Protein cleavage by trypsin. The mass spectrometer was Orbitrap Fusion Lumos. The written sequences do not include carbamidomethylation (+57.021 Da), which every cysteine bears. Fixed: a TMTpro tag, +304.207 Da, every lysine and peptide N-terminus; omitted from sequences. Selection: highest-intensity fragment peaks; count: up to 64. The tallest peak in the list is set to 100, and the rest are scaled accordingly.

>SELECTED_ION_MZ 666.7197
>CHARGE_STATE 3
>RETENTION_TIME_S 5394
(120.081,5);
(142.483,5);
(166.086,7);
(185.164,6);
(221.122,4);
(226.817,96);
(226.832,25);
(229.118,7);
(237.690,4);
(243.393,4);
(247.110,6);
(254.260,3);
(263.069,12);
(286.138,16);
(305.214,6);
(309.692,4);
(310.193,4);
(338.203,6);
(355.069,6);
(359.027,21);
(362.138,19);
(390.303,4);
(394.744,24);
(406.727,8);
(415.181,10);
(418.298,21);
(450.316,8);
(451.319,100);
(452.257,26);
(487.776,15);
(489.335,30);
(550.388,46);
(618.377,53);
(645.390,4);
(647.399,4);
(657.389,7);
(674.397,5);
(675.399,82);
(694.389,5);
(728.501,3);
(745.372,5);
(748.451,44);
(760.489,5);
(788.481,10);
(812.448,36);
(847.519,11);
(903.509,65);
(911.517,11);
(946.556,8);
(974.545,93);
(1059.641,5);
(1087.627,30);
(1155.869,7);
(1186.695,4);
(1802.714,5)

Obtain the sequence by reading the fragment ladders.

The neutral mass is 1997.137 Da for the 3+ precursor at m/z 666.7197.

y fragments, read from the C-terminus, starting with one water and one proton (19.018):
y1 451.319: +432.301 = K(+304.21)
y2 550.388: +99.069 = V
y4 812.448: +262.060 = a mass that would fit D + M(+15.99)
y5 911.517: +99.069 = V
Delta (MH+ - last y): 1086.63 = a gap of unknown composition

For the b series, read from the N-terminus and start from a proton (1.007):
b1 418.298: +417.291 = L/I with the terminal +304.21
b2 489.335: +71.037 = A
b3 618.377: +129.042 = E
b4 675.399: +57.022 = G
b5 788.481: +113.082 = L/I
b6 903.509: +115.028 = D
b7 974.545: +71.036 = A
b8 1087.627: +113.082 = L/I
b9 1186.695: +99.068 = V

Putting the steps together: LAEGLDALV[262.060 Da]VK. This is not a full sequence. Any L could be I.

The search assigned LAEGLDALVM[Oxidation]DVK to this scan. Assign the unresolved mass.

262.060 Da is M[Oxidation]D, whose residues add up to 262.062.
Total: 1997.136 Da calculated, 1997.137 Da from the precursor.

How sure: near certain, 99%
Identified fragments: y1 +K 451.319, y2 +V 550.388, y4 +M[Oxidation]D 812.448, y4^2 406.727, y5 +V 911.517, b1 +L 418.298, b2 +A 489.335, b3 +E 618.377, b4 +G 675.399, b5 +L 788.481, b6 +D 903.509, b7 +A 974.545, b8 +L 1087.627, b9 +V 1186.695, y3-H2O 647.399, y4-CH4SO 748.451, y5-CH4SO 847.519, b4-H2O 657.389, a1 390.303, a5 760.489, a7 946.556, a8 1059.641, precursor-CH4SO^3 645.390, int LD 229.118, int VM[Oxidation] 247.110, int M[Oxidation]D 263.069, int GLD 286.138, int VM[Oxidation]D 362.138, int EGLD 415.181, whole tag 305.214